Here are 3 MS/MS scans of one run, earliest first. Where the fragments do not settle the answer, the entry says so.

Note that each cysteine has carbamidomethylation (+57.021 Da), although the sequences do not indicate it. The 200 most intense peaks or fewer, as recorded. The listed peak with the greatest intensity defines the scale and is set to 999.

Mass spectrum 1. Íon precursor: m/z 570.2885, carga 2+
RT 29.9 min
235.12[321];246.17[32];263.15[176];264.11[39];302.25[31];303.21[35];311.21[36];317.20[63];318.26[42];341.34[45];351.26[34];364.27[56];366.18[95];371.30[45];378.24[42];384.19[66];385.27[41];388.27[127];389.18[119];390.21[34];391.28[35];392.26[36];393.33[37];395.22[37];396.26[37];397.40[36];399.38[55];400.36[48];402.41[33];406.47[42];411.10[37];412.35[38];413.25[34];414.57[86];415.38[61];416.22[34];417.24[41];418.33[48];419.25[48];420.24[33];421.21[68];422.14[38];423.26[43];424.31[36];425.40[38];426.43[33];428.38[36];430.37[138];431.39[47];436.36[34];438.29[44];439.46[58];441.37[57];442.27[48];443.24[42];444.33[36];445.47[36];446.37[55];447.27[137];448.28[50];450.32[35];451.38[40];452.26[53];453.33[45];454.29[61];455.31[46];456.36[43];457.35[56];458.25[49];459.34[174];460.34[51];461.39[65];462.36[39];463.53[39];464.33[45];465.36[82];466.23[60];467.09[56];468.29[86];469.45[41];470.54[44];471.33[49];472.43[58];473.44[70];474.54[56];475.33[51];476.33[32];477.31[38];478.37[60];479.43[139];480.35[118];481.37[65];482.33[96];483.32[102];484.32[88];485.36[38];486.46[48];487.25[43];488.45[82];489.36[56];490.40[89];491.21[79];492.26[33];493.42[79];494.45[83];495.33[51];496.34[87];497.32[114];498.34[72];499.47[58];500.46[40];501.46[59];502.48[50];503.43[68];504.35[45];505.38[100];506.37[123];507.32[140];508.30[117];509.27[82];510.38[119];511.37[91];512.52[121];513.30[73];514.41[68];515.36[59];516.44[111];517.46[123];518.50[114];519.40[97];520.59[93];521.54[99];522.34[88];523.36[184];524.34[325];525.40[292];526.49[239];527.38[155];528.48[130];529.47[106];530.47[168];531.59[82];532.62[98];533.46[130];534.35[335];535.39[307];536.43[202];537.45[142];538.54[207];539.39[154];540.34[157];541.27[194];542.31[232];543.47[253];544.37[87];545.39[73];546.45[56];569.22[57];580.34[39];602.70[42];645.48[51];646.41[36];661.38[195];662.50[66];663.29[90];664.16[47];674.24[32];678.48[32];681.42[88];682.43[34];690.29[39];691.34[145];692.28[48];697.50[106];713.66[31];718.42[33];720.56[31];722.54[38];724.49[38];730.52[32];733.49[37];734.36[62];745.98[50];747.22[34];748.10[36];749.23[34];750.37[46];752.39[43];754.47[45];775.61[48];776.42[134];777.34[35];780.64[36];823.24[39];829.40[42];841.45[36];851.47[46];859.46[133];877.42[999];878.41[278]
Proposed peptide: YVTDTTAAAAR - high
Precursor error: +0.5 ppm | Bond coverage: 7 of 10 | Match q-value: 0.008 | Order not shown by the fragments: Y1-V2, A10-R11
Explained peaks:
- y9, 877.42
- a2, 235.12
- y9 isotope, 878.41
- y6-18, 542.31
- y7, 661.38
- b2, 263.15
- y5, 459.34
- y8, 776.42
- y9-18, 859.46
- y4, 388.27
- b6-18, 663.29
- b6, 681.42
- y7 isotope, 662.50
- y3, 317.20
- b7-18, 734.36
- y5 isotope, 460.34
- b6-18 isotope, 664.16
- b7, 752.39
- y8 isotope, 777.34
- b6 isotope, 682.43
- y2, 246.17

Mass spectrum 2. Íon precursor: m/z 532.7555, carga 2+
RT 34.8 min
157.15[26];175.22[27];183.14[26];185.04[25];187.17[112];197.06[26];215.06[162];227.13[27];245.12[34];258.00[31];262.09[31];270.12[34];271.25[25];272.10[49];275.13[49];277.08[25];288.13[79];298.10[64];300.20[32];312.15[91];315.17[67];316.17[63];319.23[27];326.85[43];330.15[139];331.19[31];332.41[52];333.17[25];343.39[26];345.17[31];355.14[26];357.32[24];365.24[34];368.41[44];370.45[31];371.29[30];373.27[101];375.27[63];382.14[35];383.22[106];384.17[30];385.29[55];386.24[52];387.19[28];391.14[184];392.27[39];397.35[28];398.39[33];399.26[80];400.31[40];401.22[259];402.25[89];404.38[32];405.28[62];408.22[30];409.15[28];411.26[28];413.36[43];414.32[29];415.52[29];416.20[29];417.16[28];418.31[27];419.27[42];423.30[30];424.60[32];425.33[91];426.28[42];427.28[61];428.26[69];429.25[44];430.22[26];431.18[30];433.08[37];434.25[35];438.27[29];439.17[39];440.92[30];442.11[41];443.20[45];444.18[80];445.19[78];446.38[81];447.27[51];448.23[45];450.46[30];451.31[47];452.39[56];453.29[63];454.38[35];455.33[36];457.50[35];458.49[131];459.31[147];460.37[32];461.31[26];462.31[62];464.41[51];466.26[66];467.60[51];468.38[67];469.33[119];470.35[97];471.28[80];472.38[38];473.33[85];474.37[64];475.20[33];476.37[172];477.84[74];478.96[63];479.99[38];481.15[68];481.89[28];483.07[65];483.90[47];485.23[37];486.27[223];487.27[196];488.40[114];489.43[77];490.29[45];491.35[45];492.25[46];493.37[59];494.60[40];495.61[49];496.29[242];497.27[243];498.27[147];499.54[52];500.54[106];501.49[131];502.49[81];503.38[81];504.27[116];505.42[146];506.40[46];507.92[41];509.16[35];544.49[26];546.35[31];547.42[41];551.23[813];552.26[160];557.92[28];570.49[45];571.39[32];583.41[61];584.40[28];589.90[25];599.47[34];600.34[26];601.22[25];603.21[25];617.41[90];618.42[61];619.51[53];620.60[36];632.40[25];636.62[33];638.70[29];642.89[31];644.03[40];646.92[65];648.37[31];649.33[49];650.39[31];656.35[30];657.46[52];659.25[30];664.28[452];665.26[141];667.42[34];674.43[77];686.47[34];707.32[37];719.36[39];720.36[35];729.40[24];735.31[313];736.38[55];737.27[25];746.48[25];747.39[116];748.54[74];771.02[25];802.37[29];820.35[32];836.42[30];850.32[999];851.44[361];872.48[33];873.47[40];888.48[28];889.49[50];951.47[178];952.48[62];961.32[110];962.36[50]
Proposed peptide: ITDALCS(fo)TR - low or ITDALCST(fo)R - very low
Same sequence; the site is what is uncertain.
Explained peaks, taking the likeliest candidate:
- y7, 850.32
- y4, 551.23
- y5, 664.28
- y7 isotope, 851.44
- y6, 735.31
- b4, 401.22
- b5-18, 496.29
- a5, 486.27
- y3, 391.14
- y8, 951.47
- y8^2, 476.37
- b2, 215.06
- y4 isotope, 552.26
- y5 isotope, 665.26
- b3, 330.15
- a2, 187.17
- b4-18, 383.22
- b3-18, 312.15
- b4 isotope, 402.25
- y8 isotope, 952.48
- y6 isotope, 736.38
- y3 isotope, 392.27
- b4-18 isotope, 384.17
- b2-18, 197.06

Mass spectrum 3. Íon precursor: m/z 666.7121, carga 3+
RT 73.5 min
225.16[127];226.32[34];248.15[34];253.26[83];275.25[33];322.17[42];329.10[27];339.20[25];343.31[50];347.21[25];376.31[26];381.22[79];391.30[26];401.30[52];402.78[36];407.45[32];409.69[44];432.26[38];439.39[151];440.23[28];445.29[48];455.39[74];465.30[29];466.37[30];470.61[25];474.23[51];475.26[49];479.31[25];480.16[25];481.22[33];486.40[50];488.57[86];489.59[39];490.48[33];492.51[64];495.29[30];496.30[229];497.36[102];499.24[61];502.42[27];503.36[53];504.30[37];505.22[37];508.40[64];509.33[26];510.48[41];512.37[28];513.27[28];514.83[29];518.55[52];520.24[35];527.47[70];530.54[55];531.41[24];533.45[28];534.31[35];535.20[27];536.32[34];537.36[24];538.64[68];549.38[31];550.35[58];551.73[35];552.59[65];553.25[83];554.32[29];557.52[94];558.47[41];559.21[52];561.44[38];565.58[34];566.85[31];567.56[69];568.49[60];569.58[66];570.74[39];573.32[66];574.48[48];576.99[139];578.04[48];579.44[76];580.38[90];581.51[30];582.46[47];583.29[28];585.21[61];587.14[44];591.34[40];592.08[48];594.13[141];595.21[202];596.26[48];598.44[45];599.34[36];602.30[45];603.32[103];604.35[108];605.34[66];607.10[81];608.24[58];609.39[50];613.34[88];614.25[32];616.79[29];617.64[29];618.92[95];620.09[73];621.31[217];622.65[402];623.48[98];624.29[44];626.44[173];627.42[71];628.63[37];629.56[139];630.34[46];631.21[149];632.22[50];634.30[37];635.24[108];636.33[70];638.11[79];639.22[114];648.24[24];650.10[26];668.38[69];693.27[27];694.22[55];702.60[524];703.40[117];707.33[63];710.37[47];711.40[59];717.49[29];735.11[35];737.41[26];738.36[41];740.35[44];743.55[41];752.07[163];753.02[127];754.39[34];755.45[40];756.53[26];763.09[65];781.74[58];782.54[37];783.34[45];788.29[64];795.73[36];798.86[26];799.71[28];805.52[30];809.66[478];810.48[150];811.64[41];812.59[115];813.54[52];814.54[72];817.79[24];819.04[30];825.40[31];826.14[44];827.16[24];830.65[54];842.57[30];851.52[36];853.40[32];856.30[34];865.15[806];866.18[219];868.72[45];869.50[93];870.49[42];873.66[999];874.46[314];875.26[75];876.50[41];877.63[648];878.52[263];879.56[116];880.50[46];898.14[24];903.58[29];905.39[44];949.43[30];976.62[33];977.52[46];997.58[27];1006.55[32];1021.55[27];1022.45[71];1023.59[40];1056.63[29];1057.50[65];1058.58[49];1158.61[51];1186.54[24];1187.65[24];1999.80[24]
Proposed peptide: (+26)-LLQDVCGPLVPLHELIR - medium
Explained peaks:
- y15^2, 873.66
- y7, 877.63
- y12^2, 702.60
- y14^2, 809.66
- y11^2, 622.65
- y7 isotope, 878.52
- b4, 496.30
- b5, 595.21
- y13^2, 752.07
- y7^2, 439.39
- y10^2, 594.13
- a2, 225.16
- b7, 812.59
- b4 isotope, 497.36
- y11-18^2, 613.34
- b2, 253.26
- b3, 381.22
- y3, 401.30
- b7 isotope, 813.54
- b5 isotope, 596.26
- b6, 755.45
- y8, 976.62

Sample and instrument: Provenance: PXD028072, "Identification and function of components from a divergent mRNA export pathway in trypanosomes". Sample from Trypanosoma cruzi Dm28c. Proteolysis: trypsin. The mass spectrometer was LTQ Orbitrap XL ETD. Fragments were measured at unit resolution, so match them within 0.5 m/z.